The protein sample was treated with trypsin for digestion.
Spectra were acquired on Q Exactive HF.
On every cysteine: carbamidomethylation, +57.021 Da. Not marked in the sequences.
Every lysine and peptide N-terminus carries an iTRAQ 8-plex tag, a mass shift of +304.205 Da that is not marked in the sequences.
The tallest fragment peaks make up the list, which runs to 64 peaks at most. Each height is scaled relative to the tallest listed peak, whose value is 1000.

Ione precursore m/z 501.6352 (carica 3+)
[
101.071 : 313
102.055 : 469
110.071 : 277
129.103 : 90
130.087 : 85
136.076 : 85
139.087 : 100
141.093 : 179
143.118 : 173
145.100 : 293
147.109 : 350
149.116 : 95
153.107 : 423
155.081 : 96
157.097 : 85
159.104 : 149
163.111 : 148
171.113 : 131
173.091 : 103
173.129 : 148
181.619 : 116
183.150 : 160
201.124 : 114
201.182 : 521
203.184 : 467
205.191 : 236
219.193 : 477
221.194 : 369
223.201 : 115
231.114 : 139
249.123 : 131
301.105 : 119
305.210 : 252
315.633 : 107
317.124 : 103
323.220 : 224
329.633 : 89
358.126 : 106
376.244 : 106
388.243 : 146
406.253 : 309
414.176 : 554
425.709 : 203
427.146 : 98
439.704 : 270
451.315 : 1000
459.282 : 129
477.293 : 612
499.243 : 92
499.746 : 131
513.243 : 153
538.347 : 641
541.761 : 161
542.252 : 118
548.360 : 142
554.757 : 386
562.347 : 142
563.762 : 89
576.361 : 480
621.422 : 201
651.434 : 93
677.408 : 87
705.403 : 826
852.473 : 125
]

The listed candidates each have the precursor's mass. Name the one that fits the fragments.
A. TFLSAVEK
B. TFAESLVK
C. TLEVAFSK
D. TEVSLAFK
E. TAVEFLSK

E, peptide TAVEFLSK.

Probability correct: 99%
Assignments:
y(1) 451.32
b(4) 705.40
y(2) 538.35
b(2) 477.29
b(3) 576.36
Imm-E 102.06
b(1) 406.25
intact tag 305.21
a(3) 548.36
b(2)-H2O 459.28
b(5) 852.47
y(3) 651.43
a(4) 677.41